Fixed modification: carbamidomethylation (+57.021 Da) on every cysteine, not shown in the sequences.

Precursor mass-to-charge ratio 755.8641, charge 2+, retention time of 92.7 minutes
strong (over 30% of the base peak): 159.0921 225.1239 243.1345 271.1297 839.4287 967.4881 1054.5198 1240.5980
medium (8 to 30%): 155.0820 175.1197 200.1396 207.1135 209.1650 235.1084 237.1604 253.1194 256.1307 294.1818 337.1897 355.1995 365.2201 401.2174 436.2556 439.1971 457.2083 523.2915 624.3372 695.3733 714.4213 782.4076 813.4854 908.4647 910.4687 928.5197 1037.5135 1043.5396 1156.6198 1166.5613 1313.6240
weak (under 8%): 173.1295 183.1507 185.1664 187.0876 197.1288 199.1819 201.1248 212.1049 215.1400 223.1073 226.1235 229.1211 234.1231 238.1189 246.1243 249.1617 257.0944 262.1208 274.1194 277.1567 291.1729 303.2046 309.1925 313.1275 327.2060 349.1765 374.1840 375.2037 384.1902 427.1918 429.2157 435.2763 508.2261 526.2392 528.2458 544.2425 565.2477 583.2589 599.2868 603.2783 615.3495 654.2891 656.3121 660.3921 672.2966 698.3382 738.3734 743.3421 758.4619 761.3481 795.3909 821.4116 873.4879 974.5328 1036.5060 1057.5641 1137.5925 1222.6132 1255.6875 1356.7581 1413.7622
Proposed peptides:
* [+42.0106]-EVWSGAGSATSAAFK (prob. 80%)
Fragment ions: y2 = 294.1818; y3 = 365.2201; y4 = 436.2556; y5 = 523.2915; y6 = 624.3372; y7 = 695.3733; y8 = 782.4076; y9 = 839.4287; y10 = 910.4687; y11 = 967.4881; y12 = 1054.5198; y13 = 1240.5980; b2 = 271.1297; b3 = 457.2083; b4 = 544.2425; b6 = 672.2966; y2-NH3 = 277.1567; y9-H2O = 821.4116; y12-H2O = 1036.5060; b2-H2O = 253.1194; b3-H2O = 439.1971; b5-H2O = 583.2589; b6-H2O = 654.2891; a2 = 243.1345; a3 = 429.2157; internal WS-CO = 246.1243; internal WS = 274.1194; immonium W = 159.0921

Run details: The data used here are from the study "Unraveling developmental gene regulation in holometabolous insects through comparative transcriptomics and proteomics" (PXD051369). Sample: Bombyx mori. Experimental condition: material: whole animal; time: pupa, day 3 post-pupation; stage: pupa. Enzyme: trypsin. Spectra were acquired by HCD fragmentation; the instrument was Orbitrap Exploris 480.